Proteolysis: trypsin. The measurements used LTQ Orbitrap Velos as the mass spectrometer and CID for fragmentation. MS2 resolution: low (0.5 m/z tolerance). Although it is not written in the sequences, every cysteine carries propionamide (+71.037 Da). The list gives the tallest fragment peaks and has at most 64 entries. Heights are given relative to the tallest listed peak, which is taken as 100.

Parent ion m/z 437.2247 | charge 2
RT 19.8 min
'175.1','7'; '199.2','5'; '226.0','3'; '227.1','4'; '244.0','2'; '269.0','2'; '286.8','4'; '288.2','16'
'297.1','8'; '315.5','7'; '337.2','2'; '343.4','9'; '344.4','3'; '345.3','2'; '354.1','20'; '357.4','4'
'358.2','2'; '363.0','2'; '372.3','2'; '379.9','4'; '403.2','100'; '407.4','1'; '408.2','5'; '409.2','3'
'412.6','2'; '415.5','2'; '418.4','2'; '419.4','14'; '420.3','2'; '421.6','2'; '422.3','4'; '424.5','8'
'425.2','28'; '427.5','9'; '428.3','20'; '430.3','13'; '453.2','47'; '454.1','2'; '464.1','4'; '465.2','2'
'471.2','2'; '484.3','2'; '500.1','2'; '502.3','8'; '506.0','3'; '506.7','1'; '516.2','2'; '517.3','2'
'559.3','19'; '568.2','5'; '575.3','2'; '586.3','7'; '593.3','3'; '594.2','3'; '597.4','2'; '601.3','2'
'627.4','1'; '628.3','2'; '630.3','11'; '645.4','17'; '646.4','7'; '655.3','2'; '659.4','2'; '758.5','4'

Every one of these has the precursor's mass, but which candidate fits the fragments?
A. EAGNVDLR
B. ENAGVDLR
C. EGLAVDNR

B fits best.

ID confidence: secure
Peak identities: y1 175.1, y2 288.2, y3 403.2, y4 502.3, y5 559.3, y6 630.3, b2 244.0, b5 471.2, b6 586.3, b2-H2O 226.0, b2-NH3 227.1, b3-H2O 297.1, b4-H2O 354.1, b5-H2O 453.2, b6-H2O 568.2, prec-H2O 2+ 428.3